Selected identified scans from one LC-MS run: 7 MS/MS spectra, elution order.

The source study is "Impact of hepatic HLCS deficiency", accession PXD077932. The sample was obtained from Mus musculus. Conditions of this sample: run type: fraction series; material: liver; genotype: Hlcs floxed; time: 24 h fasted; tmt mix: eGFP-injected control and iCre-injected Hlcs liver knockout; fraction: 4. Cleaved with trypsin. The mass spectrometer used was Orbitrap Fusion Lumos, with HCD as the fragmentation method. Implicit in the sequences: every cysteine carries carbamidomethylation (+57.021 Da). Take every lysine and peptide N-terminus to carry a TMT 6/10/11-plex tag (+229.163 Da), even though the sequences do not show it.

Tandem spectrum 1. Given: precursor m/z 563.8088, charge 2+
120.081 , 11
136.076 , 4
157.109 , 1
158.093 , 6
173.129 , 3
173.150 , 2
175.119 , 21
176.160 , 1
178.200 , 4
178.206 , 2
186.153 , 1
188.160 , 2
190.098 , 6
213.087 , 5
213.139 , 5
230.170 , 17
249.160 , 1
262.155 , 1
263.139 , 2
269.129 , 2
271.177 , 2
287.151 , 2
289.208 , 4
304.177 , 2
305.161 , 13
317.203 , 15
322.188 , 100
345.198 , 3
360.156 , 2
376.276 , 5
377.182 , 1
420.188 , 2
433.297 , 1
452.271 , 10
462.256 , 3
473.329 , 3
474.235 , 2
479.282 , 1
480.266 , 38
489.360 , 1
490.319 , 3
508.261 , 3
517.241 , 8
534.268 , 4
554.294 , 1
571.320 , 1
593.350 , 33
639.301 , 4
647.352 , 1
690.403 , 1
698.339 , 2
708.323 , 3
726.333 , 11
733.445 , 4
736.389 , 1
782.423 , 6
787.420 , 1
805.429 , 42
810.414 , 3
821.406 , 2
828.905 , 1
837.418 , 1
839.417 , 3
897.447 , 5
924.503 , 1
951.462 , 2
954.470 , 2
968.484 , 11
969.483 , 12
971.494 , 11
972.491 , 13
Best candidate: SYLPDFR
Est. probability: 99%
Competing matches: none
Precursor neutral mass: 1125.603 Da
Peak assignments: imm(F) = 120.081; imm(Y) = 136.076; y1-H2O = 157.109; y1-NH3 = 158.093; y1 = 175.119; int PD = 213.087; whole tag = 230.170; a1 = 289.208; y2-H2O = 304.177; y2-NH3 = 305.161; b1 = 317.203; y2 = 322.188; int PDF = 360.156; y3-NH3 = 420.188; a2 = 452.271; b2-H2O = 462.256; b2 = 480.266; y4-NH3 = 517.241; y4 = 534.268; b3 = 593.350; y5 = 647.352; b4 = 690.403; b5-H2O = 787.420; b5 = 805.429; y6 = 810.414

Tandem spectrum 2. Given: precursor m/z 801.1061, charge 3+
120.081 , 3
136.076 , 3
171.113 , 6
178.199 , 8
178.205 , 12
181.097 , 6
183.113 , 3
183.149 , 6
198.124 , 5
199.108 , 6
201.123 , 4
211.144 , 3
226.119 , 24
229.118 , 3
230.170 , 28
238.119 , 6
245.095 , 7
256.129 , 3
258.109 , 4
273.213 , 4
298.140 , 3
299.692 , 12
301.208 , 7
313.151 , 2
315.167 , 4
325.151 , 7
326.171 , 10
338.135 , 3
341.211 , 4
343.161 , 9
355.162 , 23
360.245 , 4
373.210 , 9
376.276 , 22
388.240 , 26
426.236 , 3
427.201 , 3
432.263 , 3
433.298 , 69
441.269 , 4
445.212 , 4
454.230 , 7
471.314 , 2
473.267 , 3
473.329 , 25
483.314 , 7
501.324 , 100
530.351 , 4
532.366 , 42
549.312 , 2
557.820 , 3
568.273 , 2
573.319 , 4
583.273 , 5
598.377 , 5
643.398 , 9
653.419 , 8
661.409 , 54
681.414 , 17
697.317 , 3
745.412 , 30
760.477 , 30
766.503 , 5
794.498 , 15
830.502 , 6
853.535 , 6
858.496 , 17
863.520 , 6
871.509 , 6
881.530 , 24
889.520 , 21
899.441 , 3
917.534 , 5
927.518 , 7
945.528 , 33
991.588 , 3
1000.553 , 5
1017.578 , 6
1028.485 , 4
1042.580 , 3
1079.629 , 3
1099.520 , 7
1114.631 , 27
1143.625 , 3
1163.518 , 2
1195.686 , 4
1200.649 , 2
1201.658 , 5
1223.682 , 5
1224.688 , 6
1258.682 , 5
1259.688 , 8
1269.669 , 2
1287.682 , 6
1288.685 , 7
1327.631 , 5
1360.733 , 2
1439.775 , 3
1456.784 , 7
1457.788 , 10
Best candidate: ASLPM[+15.9949]LSPTGSPQEVEVGK
Est. probability: 99%
Competing matches: none
Precursor neutral mass: 2400.296 Da
Peak assignments: int PT-CO = 171.113; int PT-H2O = 181.097; int SL-H2O = 183.113; int LP-CO = 183.149; int PQ-CO = 198.124; int PT = 199.108; int SL = 201.123; int LP = 211.144; int PQ = 226.119; int EV = 229.118; whole tag = 230.170; int PTG-H2O = 238.119; int PM[+15.9949] = 245.095; int PTG = 256.129; int QE = 258.109; a1 = 273.213; b1 = 301.208; int SPQ = 313.151; int SPTG = 343.161; int PQE = 355.162; a2 = 360.245; y1 = 376.276; b2 = 388.240; y2 = 433.298; int SLPM[+15.9949] = 445.212; int PQEV = 454.230; a3 = 473.329; b3-H2O = 483.314; b3 = 501.324; y3 = 532.366; y8++ = 557.820; int PTGSPQ = 568.273; int PQEVE = 583.273; b4 = 598.377; y4-H2O = 643.398; y4 = 661.409; b5-CH4SO = 681.414; b5 = 745.412; y5 = 760.477; b6-CH4SO = 794.498; a6 = 830.502; b6 = 858.496; y6-H2O = 871.509; b7-CH4SO = 881.530; y6 = 889.520; a7 = 917.534; b7-H2O = 927.518; b7 = 945.528; y7-NH3 = 1000.553; y7 = 1017.578; b8 = 1042.580; b9-CH4SO = 1079.629; y8 = 1114.631; b9 = 1143.625; b10 = 1200.649; y9 = 1201.658; b11-CH4SO = 1223.682; b11-CH4SO M+1 = 1224.688; y10 = 1258.682; a11 = 1259.688; b11-H2O = 1269.669; b11 = 1287.682; b11 M+1 = 1288.685; y12 = 1456.784; y12 M+1 = 1457.788

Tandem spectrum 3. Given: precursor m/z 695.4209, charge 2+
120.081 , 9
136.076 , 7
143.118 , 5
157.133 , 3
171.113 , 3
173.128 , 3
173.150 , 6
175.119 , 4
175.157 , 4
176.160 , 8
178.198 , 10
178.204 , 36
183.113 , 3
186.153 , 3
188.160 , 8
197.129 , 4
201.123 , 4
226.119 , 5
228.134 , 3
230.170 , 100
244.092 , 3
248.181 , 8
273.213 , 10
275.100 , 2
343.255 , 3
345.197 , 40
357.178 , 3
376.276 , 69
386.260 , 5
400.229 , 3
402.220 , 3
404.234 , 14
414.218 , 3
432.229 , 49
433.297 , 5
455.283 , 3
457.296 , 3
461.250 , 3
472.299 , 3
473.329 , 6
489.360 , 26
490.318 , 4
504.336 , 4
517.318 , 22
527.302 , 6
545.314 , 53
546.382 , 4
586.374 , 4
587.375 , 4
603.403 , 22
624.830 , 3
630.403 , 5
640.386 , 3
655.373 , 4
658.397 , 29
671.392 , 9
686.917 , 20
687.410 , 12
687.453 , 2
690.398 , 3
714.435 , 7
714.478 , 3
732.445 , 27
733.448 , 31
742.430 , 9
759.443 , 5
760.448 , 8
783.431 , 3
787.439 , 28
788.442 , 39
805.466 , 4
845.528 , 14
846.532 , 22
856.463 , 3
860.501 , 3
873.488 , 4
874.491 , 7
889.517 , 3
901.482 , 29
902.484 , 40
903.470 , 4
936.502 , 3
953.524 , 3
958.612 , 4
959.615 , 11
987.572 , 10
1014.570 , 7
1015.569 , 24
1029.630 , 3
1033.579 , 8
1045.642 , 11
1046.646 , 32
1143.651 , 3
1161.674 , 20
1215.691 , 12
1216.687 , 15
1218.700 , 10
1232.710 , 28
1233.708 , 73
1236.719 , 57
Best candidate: DSLIENLK
Est. probability: 99%
Competing matches: none
Precursor neutral mass: 1388.827 Da
Peak assignments: whole tag = 230.170; b1 = 345.197; int IEN = 357.178; y1 = 376.276; a2 = 404.234; b2-H2O = 414.218; b2 = 432.229; y2 = 489.360; a3 = 517.318; b3-H2O = 527.302; b3 = 545.314; y3-NH3 = 586.374; y3 = 603.403; a4 = 630.403; b4-H2O = 640.386; b4 = 658.397; y4-H2O = 714.435; y4 = 732.445; a5 = 759.443; b5 = 787.439; y5 = 845.528; a6 = 873.488; b6 = 901.482; y6 = 958.612; b7 = 1014.570; y7 = 1045.642

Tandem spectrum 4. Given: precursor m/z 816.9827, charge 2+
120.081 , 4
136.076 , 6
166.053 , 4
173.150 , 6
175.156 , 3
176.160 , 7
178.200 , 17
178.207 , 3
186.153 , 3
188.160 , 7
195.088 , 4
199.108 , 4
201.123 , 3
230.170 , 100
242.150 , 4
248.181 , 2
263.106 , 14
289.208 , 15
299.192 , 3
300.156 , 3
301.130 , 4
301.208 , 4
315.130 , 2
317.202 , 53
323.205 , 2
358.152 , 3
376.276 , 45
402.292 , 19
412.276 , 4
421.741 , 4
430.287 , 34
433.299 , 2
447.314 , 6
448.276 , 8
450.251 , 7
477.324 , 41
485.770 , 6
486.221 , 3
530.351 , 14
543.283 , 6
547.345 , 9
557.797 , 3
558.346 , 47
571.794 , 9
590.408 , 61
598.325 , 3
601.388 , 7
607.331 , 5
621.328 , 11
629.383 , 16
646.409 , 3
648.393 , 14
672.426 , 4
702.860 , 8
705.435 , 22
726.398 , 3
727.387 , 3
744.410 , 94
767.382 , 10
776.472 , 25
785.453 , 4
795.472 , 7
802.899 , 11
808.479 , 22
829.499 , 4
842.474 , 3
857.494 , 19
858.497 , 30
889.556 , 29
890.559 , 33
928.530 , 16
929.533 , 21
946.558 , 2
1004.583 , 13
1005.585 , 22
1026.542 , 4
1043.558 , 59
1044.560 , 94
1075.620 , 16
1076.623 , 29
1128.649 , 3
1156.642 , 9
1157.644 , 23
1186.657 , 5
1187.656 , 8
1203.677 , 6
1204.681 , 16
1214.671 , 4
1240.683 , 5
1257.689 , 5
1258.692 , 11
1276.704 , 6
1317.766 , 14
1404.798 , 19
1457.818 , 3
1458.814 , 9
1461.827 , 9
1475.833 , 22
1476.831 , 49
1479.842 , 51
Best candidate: SLQADLADITK
Est. probability: 99%
Competing matches: none
Precursor neutral mass: 1631.951 Da
Peak assignments: whole tag = 230.170; int LQ = 242.150; a1 = 289.208; int ADL = 300.156; int QAD = 315.130; b1 = 317.202; y1 = 376.276; a2 = 402.292; b2-H2O = 412.276; b2 = 430.287; y2 = 477.324; a3 = 530.351; b3 = 558.346; y3 = 590.408; a4 = 601.388; b4 = 629.383; y4 = 705.435; b5-H2O = 726.398; b5-NH3 = 727.387; b5 = 744.410; y5 = 776.472; a6 = 829.499; b6 = 857.494; y6 = 889.556; b7 = 928.530; y7 = 1004.583; b8 = 1043.558; y8 = 1075.620; a9 = 1128.649; b9 = 1156.642; y9-NH3 = 1186.657; y9 = 1203.677; b10 = 1257.689

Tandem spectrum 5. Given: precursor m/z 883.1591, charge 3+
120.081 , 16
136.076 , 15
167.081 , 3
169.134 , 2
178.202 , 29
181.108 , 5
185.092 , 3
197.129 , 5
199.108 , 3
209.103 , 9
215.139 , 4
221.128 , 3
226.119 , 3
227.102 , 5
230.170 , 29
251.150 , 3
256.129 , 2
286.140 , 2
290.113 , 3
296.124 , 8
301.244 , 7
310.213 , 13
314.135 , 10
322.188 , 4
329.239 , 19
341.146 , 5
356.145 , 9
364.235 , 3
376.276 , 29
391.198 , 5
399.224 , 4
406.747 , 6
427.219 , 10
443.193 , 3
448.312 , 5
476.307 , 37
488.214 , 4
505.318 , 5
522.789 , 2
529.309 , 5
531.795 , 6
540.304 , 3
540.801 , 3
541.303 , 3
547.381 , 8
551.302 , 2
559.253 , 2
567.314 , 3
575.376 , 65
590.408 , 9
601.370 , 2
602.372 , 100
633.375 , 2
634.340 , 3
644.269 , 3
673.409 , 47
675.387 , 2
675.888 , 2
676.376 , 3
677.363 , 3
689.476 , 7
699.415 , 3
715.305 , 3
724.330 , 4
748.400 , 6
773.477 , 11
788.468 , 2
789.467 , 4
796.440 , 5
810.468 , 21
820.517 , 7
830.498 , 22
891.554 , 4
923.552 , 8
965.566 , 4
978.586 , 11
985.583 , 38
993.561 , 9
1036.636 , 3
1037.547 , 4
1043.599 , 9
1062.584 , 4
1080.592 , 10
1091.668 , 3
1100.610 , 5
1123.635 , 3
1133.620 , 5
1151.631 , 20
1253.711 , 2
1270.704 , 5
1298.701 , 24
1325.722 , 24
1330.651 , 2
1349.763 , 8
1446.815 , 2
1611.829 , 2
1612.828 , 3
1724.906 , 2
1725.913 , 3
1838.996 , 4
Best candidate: VFVPTGYSAFPSEILHAPEK
Est. probability: 99%
Competing matches: none
Precursor neutral mass: 2646.455 Da
Peak assignments: imm(F) = 120.081; imm(Y) = 136.076; int PS-H2O = 167.081; int VP-CO = 169.134; int HA-CO = 181.108; int PS = 185.092; int VP = 197.129; int PT = 199.108; int HA = 209.103; int PE = 227.102; whole tag = 230.170; int LH = 251.150; int PTG = 256.129; int PSE-H2O = 296.124; a1 = 301.244; int PSE = 314.135; int LHA = 322.188; b1 = 329.239; int ILH = 364.235; y1 = 376.276; int PSEI = 427.219; a2 = 448.312; b2 = 476.307; y2 = 505.318; int PSEIL = 540.304; a3 = 547.381; b3 = 575.376; y3 = 602.372; y4 = 673.409; y10++ = 675.387; y10++ M+1 = 675.888; int PSEILH = 677.363; b5 = 773.477; y5 = 810.468; b6 = 830.498; y6 = 923.552; a7 = 965.566; b7 = 993.561; y7 = 1036.636; b8-H2O = 1062.584; b8 = 1080.592; a9 = 1123.635; b9-H2O = 1133.620; b9 = 1151.631; a10 = 1270.704; b10 = 1298.701; y10 = 1349.763; b13 = 1611.829; b13 M+1 = 1612.828; b14 = 1724.906; b14 M+1 = 1725.913

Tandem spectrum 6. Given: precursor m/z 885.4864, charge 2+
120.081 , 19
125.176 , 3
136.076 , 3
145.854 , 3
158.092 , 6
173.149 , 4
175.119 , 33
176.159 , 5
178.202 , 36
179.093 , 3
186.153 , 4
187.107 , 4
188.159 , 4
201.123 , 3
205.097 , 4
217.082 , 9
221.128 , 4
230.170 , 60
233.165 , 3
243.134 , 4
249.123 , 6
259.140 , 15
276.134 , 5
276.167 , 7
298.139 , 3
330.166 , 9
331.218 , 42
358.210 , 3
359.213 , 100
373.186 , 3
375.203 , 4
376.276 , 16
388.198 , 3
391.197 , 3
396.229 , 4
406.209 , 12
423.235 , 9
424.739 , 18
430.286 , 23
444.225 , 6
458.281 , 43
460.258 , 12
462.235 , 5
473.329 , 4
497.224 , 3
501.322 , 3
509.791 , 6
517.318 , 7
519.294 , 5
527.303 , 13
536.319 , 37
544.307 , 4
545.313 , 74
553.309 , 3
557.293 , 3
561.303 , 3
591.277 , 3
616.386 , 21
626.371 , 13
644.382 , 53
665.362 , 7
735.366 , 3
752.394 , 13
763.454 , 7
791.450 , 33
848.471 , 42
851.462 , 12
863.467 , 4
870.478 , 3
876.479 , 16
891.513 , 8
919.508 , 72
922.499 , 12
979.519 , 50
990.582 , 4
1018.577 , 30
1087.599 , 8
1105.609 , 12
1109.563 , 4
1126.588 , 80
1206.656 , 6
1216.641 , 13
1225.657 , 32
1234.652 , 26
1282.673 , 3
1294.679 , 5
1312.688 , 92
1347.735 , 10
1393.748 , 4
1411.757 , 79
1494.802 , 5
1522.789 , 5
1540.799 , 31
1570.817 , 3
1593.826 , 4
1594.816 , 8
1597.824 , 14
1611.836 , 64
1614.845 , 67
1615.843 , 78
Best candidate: EVSVFGAVSELFTR
Est. probability: 99%
Competing matches: none
Precursor neutral mass: 1768.958 Da
Peak assignments: imm(F) = 120.081; y1-NH3 = 158.092; y1 = 175.119; int VS = 187.107; int FG = 205.097; int SE = 217.082; int FT-CO = 221.128; whole tag = 230.170; int EL = 243.134; int FT = 249.123; y2-NH3 = 259.140; int FGA = 276.134; y2 = 276.167; int SEL = 330.166; a1 = 331.218; b1 = 359.213; int VFGA = 375.203; int SVFG = 391.197; y3-NH3 = 406.209; y3 = 423.235; a2 = 430.286; b2 = 458.281; a3 = 517.318; y4-NH3 = 519.294; b3-H2O = 527.303; y4 = 536.319; b3 = 545.313; a4 = 616.386; b4-H2O = 626.371; b4 = 644.382; y5 = 665.362; y6-NH3 = 735.366; y6 = 752.394; a5 = 763.454; b5 = 791.450; b6 = 848.471; y7 = 851.462; precursor-H2O++ = 876.479; a7 = 891.513; b7 = 919.508; y8 = 922.499; y9 = 979.519; a8 = 990.582; b8 = 1018.577; b9-H2O = 1087.599; b9 = 1105.609; y10-NH3 = 1109.563; y10 = 1126.588; a10 = 1206.656; b10-H2O = 1216.641; y11 = 1225.657; b10 = 1234.652; y12-H2O = 1294.679; y12 = 1312.688; b11 = 1347.735; y13-H2O = 1393.748; y13 = 1411.757; b12 = 1494.802

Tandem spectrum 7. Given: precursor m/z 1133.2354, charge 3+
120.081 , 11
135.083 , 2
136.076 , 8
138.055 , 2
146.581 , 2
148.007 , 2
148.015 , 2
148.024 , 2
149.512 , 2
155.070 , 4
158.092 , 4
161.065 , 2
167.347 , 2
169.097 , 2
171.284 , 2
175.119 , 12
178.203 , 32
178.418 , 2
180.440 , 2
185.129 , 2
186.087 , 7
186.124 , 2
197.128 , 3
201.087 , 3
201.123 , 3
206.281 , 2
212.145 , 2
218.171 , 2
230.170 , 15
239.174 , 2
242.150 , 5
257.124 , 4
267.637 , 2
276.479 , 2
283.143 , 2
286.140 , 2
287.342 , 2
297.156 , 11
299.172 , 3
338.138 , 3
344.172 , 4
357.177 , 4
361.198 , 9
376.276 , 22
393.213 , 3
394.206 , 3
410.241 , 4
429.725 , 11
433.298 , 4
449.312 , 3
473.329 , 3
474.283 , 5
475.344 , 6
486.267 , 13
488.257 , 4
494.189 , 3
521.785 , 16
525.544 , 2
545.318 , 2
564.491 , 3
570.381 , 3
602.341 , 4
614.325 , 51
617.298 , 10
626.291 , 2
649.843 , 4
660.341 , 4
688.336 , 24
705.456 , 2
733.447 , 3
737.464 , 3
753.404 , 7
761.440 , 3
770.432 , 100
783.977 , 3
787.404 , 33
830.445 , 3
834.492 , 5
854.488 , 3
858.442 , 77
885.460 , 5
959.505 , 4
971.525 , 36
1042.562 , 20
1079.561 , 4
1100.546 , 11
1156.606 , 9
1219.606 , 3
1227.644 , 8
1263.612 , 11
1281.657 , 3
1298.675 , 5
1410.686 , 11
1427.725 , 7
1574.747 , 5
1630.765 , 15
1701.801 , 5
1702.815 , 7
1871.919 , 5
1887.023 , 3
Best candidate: EEEAVAIANAAEVGLAGYFYSQDPAQIWR
Est. probability: 99%
Competing matches: none
Precursor neutral mass: 3396.684 Da
Peak assignments: imm(F) = 120.081; imm(Y) = 136.076; y1-NH3 = 158.092; int PA = 169.097; y1 = 175.119; int AI = 185.129; int AN = 186.087; int EA = 201.087; whole tag = 230.170; int QI = 242.150; int ANA = 257.124; int EVG = 286.140; int PAQ = 297.156; int IAN = 299.172; y2-NH3 = 344.172; int AEVG = 357.177; y2 = 361.198; int PAQI = 410.241; y3 = 474.283; b2 = 488.257; int YSQD = 494.189; y4 = 602.341; b3 = 617.298; a4 = 660.341; b4 = 688.336; y6-NH3 = 753.404; y6 = 770.432; b5 = 787.404; a6 = 830.445; b6 = 858.442; y7 = 885.460; b7 = 971.525; b8 = 1042.562; y9 = 1100.546; b9 = 1156.606; b10 = 1227.644; y10 = 1263.612; b11-NH3 = 1281.657; b11 = 1298.675; y11 = 1410.686; b12 = 1427.725; y13 = 1630.765; y14 = 1701.801; y14 M+1 = 1702.815; y16 = 1871.919